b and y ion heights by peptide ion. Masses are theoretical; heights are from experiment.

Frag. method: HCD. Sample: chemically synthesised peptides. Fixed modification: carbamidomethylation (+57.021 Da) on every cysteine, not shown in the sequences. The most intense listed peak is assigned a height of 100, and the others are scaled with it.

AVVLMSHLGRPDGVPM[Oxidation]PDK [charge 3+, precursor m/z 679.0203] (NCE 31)
147.113		42 y1
171.113		100 b2
262.140		5 y2
270.181		87 b3
359.193		63 y3
383.265		24 b4
532.805		5 b10(2+)
592.790		16 y11(2+)
603.281		39 y5
638.845		5 b12(2+)
649.332		21 y12(2+)
667.356		5 b13(2+)
716.890		11 b14(2+)
717.862		26 y13(2+)
738.397		5 b7
759.371		16 y7
761.378		61 y14(2+)
765.417		5 b15(2+)
826.898		68 y15(2+)
838.934		5 b16(2+)
883.440		55 y16(2+)
932.974		37 y17(2+)
944.974		3 b18(2+)
1184.573		3 y11

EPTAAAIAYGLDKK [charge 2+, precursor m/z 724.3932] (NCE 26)
147.113		14 y1
227.103		8 b2
275.208		47 y2
328.150		7 b3
390.235		15 y3
399.187		12 b4
454.266		2 y8(2+)
470.225		20 b5
489.785		4 y9(2+)
503.319		5 y4
525.303		16 y10(2+)
541.262		22 b6
560.340		32 y5
560.822		14 y11(2+)
611.346		35 y12(2+)
654.346		15 b7
659.872		41 y13(2+)
723.404		52 y6
725.383		11 b8
794.441		100 y7
888.446		4 b9
907.525		71 y8
945.468		2 b10
978.562		85 y9
1049.599		53 y10
1058.552		1 b11
1120.636		15 y11
1173.579		5 b12
1221.684		15 y12
1301.674		3 b13

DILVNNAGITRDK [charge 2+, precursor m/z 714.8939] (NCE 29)
147.113		8 y1
229.118		82 b2
262.140		4 y2
342.202		100 b3
418.241		5 y3
437.741		2 y8(2+)
441.271		17 b4
494.762		17 y9(2+)
519.289		18 y4
544.296		38 y10(2+)
555.314		3 b5
600.838		69 y11(2+)
632.373		6 y5
657.380		16 y12(2+)
669.357		3 b6
689.394		37 y6
740.394		6 b7
760.431		23 y7
797.415		1 b8
874.474		25 y8
988.517		95 y9
1087.585		42 y10
1167.648		2 b11
1200.670		15 y11
1282.675		3 b12

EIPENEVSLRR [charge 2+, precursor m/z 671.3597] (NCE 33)
175.119		12 y1
243.134		2 b2
437.249		11 y7(2+)
531.336		2 y4
550.296		100 y9(2+)
606.838		18 y10(2+)
630.405		4 y5
873.490		2 y7
1099.585		9 y9
1167.600		2 b10

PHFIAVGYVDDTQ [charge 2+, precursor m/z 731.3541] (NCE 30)
147.076		100 y1
235.119		76 b2
248.124		61 y2
361.703		3 b7(2+)
363.151		6 y3
382.187		33 b3
443.235		9 b8(2+)
478.178		8 y4
492.769		3 b9(2+)
495.271		34 b4
566.309		67 b5
577.246		11 y5
607.796		11 b11(2+)
658.320		14 b12(2+)
665.377		74 b6
722.398		42 b7
740.310		2 y6
797.331		5 y7
885.462		72 b8
896.400		4 y8
984.530		32 b9
1099.557		12 b10
1214.584		22 b11
1315.632		15 b12

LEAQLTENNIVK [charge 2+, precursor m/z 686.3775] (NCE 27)
147.113		11 y1
243.134		72 b2
246.181		11 y2
314.171		21 b3
359.265		3 y3
409.224		2 y7(2+)
442.230		28 b4
465.766		2 y8(2+)
473.308		5 y4
529.796		7 y9(2+)
555.314		14 b5
565.314		12 y10(2+)
587.351		13 y5
629.836		3 y11(2+)
656.361		3 b6
716.394		27 y6
785.404		1 b7
817.441		100 y7
930.525		82 y8
1013.490		3 b9
1058.584		24 y9
1126.574		4 b10
1129.621		56 y10
1225.642		2 b11
1258.664		5 y11

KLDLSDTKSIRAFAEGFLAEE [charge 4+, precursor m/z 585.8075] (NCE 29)
148.060		54 y1
242.186		1 b2
277.103		10 y2
348.140		4 y3
357.213		2 b3
557.329		2 b5
559.305		1 b15(3+)
578.312		18 b16(3+)
627.335		21 b17(3+)
664.880		1 b12(2+)
665.030		9 b18(3+)
672.356		6 b6
688.709		2 b19(3+)
738.414		2 b13(2+)
773.404		1 b7
773.933		4 b14(2+)
838.454		5 b15(2+)
866.965		47 b16(2+)
940.499		100 b17(2+)
988.531		1 b9
997.041		26 b18(2+)
1032.560		12 b19(2+)

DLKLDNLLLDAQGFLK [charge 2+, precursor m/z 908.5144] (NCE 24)
260.197		20 y2
357.213		20 b3
464.287		40 y4
470.297		60 b4
585.324		60 b5
663.382		60 y6
778.409		60 y7
794.459		100 y14(2+)
812.451		40 b7
851.001		80 y15(2+)
891.493		80 y8
925.535		40 b8
1004.578		80 y9
1038.619		20 b9
1117.662		20 y10
1153.646		20 b10
1231.704		40 y11
1346.731		60 y12
1459.816		60 y13

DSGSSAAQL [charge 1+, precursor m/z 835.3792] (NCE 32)
132.102		4 y1
203.066		27 b2
260.088		20 b3
260.160		58 y2
331.198		23 y3
347.120		41 b4
402.235		6 y4
434.152		19 b5
489.267		4 y5
505.189		100 b6
576.226		86 b7
704.285		13 b8

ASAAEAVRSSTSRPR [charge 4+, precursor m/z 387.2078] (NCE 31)
159.076		19 b2
175.119		12 y1
230.114		3 b3
272.172		4 y2
372.879		11 y10(3+)
395.712		3 y7(2+)
415.893		13 y11(3+)
439.573		53 y12(3+)
463.252		100 y13(3+)
492.262		62 y14(3+)
523.297		4 y9(2+)
558.815		7 y10(2+)
616.353		3 y5
623.337		14 y11(2+)
658.855		20 y12(2+)
686.352		3 b14(2+)
694.374		4 y13(2+)
790.417		1 y7

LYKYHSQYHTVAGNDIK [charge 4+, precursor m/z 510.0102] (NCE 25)
147.113		23 y1
260.197		100 y2
277.155		10 b2
353.190		5 b5(2+)
407.533		5 b9(3+)
441.216		30 b10(3+)
474.238		17 b11(3+)
497.917		14 b12(3+)
544.930		3 y14(3+)
546.288		16 y5
554.939		3 b14(3+)
559.285		15 y10(2+)
587.629		99 y15(3+)
593.281		92 b15(3+)
610.796		26 b9(2+)
617.325		79 y6
623.315		27 y11(2+)
641.983		86 y16(3+)
661.320		22 b10(2+)
666.831		18 y12(2+)
710.854		11 b11(2+)
716.394		18 y7
735.360		3 y13(2+)
746.373		10 b12(2+)
816.892		4 y14(2+)
831.905		9 b14(2+)
889.418		23 b15(2+)

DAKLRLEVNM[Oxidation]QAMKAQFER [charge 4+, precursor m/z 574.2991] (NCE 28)
554.782		20 y9(2+)
579.289		20 y4
650.326		60 y5
657.845		20 b11(2+)
660.677		100 y16(3+)
703.375		100 y17(3+)